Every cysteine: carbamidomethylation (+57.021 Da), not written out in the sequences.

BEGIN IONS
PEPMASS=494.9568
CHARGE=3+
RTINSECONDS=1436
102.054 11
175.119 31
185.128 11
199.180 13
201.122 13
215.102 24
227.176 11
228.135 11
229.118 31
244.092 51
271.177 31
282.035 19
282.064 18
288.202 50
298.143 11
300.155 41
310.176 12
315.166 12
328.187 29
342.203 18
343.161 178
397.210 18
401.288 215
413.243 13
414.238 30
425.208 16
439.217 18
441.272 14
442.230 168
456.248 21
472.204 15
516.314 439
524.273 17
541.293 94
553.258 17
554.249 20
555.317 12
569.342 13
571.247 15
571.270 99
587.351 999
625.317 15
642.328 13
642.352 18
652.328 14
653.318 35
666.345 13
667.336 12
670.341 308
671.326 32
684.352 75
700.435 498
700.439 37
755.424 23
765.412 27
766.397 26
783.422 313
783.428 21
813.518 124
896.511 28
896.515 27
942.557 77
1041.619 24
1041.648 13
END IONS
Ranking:
* VDQVVEILADILR 0.99
Modified residues: none | Share of listed intensity explained: 87% | Bonds covered: 11 of 12 | Source protein: Mitochondrial processing peptidase beta subunit (A0A0K0DW66) | Order taken from the database: V1-D2
Ions assigned: immonium E = 102.054, y1 = 175.119, internal LA = 185.128, internal IL-CO = 199.180, internal VE-CO = 201.122, b2 = 215.102, internal IL = 227.176, internal QV = 228.135, internal VE = 229.118, internal DQ = 244.092, y2-NH3 = 271.177, y2 = 288.202, internal LAD = 300.155, internal VVE-H2O = 310.176, a3 = 315.166, internal VVE = 328.187, internal VEI = 342.203, b3 = 343.161, y3 = 401.288, internal ILAD = 413.243, b4-NH3 = 425.208, internal VVEI = 441.272, b4 = 442.230, internal QVVE = 456.248, y4 = 516.314, b5-NH3 = 524.273, b5 = 541.293, y5-H2O = 569.342, y5 = 587.351, b6-H2O = 652.328, b6-NH3 = 653.318, b6 = 670.341, y6 = 700.435, a7 = 755.424, b7-H2O = 765.412, b7-NH3 = 766.397, b7 = 783.422, y7 = 813.518, b8 = 896.511, y8 = 942.557

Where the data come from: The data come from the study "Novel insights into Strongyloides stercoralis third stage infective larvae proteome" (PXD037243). The sample was taken from Strongyloides stercoralis. Sample conditions: material: infective third-stage larvae (iL3); time: 3 days agar plate culture; extract: RapiGest SF in TEAB lysate, tryptic digest. Proteins were cut into peptides with trypsin. Spectra were acquired on TripleTOF 5600.